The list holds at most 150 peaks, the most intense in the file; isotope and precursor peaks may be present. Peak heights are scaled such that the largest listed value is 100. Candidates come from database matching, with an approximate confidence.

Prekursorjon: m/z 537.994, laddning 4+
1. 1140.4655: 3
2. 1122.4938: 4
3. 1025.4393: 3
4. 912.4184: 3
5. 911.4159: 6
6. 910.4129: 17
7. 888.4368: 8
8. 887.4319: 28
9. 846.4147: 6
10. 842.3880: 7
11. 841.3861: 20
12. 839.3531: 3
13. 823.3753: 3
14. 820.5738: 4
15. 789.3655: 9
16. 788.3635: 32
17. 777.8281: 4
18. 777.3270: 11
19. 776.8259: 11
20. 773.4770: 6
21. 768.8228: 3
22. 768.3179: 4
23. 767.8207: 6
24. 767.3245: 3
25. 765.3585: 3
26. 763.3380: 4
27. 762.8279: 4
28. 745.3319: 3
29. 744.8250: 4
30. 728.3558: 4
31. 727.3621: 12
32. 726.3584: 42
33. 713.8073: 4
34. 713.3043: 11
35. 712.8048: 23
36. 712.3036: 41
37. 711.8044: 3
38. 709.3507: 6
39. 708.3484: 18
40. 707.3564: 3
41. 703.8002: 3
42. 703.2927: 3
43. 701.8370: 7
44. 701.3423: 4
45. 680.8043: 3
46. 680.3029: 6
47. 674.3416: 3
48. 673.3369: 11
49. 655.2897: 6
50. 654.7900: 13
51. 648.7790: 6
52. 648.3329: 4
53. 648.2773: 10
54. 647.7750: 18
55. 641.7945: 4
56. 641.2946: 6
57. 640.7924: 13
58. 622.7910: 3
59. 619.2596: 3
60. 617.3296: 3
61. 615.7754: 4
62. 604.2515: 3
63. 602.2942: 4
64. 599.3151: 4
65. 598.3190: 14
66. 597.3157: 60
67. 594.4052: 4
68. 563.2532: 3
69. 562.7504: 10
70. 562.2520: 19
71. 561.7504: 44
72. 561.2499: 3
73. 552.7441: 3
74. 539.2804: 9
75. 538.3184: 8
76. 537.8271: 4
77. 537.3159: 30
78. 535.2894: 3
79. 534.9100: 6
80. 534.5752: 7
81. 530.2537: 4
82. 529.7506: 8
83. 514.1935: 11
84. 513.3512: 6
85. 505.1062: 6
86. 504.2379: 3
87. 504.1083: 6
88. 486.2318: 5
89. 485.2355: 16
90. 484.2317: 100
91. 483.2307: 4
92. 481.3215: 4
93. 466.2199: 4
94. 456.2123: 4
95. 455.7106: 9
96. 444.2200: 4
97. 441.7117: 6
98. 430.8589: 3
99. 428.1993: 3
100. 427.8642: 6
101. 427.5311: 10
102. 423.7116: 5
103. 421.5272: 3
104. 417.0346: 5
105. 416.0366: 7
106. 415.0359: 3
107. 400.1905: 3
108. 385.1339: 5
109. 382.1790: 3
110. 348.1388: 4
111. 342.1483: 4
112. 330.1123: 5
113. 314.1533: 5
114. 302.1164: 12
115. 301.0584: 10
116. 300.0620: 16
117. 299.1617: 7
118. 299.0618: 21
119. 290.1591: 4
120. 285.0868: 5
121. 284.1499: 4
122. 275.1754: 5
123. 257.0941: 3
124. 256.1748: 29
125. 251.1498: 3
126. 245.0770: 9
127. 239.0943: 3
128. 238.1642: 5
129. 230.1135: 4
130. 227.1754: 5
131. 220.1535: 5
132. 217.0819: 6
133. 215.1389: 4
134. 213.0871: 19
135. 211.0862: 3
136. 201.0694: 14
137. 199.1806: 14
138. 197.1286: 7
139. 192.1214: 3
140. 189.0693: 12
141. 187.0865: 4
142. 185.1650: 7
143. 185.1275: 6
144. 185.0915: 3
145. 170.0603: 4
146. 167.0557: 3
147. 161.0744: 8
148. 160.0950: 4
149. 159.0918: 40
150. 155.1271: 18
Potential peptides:
1) M[Oxidation]K[Label:13C(6)15N(2)]DK[Label:13C(6)15N(2)]C[Nethylmaleimide]FPDWDEIC[Nethylmaleimide]TK[Label:13C(6)15N(2)] (high)
Modifications: oxidation on M1, a heavy SILAC label on K2, a heavy SILAC label on K4, N-ethylmaleimide on C5, N-ethylmaleimide on C13 and a heavy SILAC label on K15
Molecular formula: C75[13C]18H137N15[15N]6O30S3
Theoretical neutral mass: 2147.9428 Da
Share of listed intensity explained: 57%
Bonds covered: 12 of 14
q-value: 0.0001
Residues the ladder does not order: M1-K2, D3-K4
Assigned peaks: y1 155.1271, immonium W 159.0918, immonium W isotope 160.0950, internal-PD-CO 185.0915, internal-PD 213.0871, internal-DE-CO 217.0819, b2-CH4SO 220.1535, y2-H2O 238.1642, internal-DE 245.0770, y2 256.1748, b2 284.1499, y4-H2O^2+ 290.1591, y4^2+ 299.1617, internal-DW 302.1164, internal-IC[Nethylmaleimide]-CO 314.1533, internal-C[Nethylmaleimide]T 330.1123, internal-IC[Nethylmaleimide] 342.1483, b5^2+ 382.1790, b6^2+ 455.7106, b6^2+ isotope 456.2123, y3-H2O 466.2199, y3 484.2317, y3 isotope 485.2355, b7^2+ 504.2379, internal-PDWD 514.1935, b4 535.2894, b8-H2O^2+ 552.7441, b8^2+ 561.7504, b8^2+ isotope 562.2520, b8^2+ 2nd isotope 562.7504, b8^2+ 3rd isotope 563.2532, y4 597.3157, y4 isotope 598.3190, b9^2+ 654.7900, b9^2+ isotope 655.2897, b10-H2O^2+ 703.2927, b10-H2O^2+ isotope 703.8002, y5-H2O 708.3484, y5-H2O isotope 709.3507, b10^2+ 712.3036, b10^2+ isotope 712.8048, b10^2+ 2nd isotope 713.3043, b10^2+ 3rd isotope 713.8073, y5 726.3584, y5 isotope 727.3621, b5 763.3380, b11-H2O^2+ 767.8207, b11-H2O^2+ isotope 768.3179, b11-H2O^2+ 2nd isotope 768.8228, b11^2+ 776.8259, b11^2+ isotope 777.3270, b11^2+ 2nd isotope 777.8281, y6-H2O 823.3753, y6 841.3861, y6 isotope 842.3880, b6-CH4SO 846.4147, b6 910.4129, b6 isotope 911.4159, b6 2nd isotope 912.4184, b8 1122.4938

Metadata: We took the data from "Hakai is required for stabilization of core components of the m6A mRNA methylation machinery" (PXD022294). The specimen is from Drosophila melanogaster. Protease for the digest: trypsin. Instrument used: Q Exactive Plus. Fragmentation used: HCD.